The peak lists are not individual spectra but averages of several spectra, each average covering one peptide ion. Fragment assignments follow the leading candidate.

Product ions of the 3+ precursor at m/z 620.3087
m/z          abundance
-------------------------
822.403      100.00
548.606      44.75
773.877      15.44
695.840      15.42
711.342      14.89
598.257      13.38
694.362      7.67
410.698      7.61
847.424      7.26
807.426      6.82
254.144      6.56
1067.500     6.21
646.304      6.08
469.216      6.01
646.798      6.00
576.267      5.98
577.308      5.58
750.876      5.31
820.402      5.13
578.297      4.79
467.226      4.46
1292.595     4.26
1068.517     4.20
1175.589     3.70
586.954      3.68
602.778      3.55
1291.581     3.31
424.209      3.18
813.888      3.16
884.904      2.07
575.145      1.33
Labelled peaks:
mz,ion
469.216,y3
598.257,y4
711.342,y5
1067.500,y8
602.778,y9++
1291.581,y10
646.304,y10++
773.877,y13++
822.403,y14++
548.606,y14+++
695.840,b13++
813.888,y14-NH3++
254.144,int PGV
577.308,int PGVVSH
646.798,y10++ isotope
1068.517,y8 isotope
1292.595,y10 isotope
Best hit: TNPGVVSHNEILEMYR
Match confidence: confident, 99%
PTMs: none | Molecular formula: C80H127N23O26S | Matched intensity: 79% | Cleavages seen: 8 of 15 | Order taken from the database: T1-N2, G4-V6, N9-I11, M14-R16

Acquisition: Biological source: Zea mays. Spectra were acquired by CID fragmentation.